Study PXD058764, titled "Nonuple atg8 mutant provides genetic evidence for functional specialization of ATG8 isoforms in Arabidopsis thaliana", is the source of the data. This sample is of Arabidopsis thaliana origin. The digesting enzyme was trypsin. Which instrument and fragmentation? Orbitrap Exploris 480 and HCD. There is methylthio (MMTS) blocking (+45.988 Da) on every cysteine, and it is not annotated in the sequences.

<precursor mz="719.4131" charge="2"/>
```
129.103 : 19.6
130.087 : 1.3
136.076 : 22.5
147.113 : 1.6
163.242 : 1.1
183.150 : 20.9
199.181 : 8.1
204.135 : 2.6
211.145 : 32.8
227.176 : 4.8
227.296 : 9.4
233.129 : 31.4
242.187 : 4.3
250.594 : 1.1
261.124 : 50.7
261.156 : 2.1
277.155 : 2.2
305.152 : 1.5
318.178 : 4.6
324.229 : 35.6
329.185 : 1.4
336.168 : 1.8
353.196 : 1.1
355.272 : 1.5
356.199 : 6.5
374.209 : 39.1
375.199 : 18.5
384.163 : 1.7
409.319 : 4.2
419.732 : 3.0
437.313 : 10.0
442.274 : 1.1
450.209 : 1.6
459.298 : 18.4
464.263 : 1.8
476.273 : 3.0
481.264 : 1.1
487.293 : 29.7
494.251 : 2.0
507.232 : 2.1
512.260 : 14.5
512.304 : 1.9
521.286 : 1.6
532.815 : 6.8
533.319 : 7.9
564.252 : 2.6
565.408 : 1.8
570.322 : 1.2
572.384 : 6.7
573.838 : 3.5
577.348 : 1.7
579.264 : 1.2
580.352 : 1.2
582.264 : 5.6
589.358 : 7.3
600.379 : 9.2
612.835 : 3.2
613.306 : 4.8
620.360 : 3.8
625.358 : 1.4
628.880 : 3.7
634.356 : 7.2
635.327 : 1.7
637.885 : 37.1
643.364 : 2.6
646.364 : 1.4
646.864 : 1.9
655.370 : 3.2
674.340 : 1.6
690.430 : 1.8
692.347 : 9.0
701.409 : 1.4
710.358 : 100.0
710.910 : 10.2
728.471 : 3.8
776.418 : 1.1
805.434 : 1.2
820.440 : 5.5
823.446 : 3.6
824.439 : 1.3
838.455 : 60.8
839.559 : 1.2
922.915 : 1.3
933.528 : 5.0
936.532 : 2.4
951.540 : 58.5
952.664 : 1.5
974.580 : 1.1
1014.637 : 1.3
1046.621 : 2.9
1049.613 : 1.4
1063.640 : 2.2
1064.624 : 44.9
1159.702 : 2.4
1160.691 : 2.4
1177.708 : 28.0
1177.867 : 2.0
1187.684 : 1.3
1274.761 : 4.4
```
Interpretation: YPIIIKPTHGGGGK
ID confidence: 99%
Not ruled out: none in contention
Modifications: none | Elemental formula: C67H108N18O17 | Mass error: -1.6 ppm | Cleavages seen: 13 of 13 | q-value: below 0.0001 | Precursor neutral mass: 1436.812 Da | Specificity: one end was not made by the enzyme
Fragment matches: 129.103 y1-H2O; 130.087 y1-NH3; 136.076 Imm-Y; 147.113 y1; 183.150 int PI-CO; 199.181 int II-CO; 204.135 y2; 211.145 int PI; 227.176 int II; 233.129 a2; 242.187 int IK; 261.124 b2; 261.156 y3; 318.178 y4; 324.229 int PII; 336.168 int PTH; 355.272 int IIK; 356.199 b3-H2O; 374.209 b3; 375.199 y5; 419.732 y9++; 437.313 int PIII; 450.209 int PTHGG; 459.298 a4; 464.263 int KPTH; 476.273 y10++; 487.293 b4; 507.232 int PTHGGG; 512.260 y6; 532.815 y11++; 533.319 y11++ iso1; 565.408 int PIIIK; 572.384 a5; 580.352 y12-H2O++; 589.358 y12++; 600.379 b5; 613.306 y7; 628.880 y13-H2O++; 637.885 y13++; 646.364 b13++; 646.864 b13++ iso1; 692.347 y8-H2O; 710.358 y8; 728.471 b6; 820.440 y9-H2O; 838.455 y9; 933.528 y10-H2O; 951.540 y10; 1063.640 b9; 1064.624 y11; 1159.702 y12-H2O; 1160.691 y12-NH3; 1177.708 y12; 1274.761 y13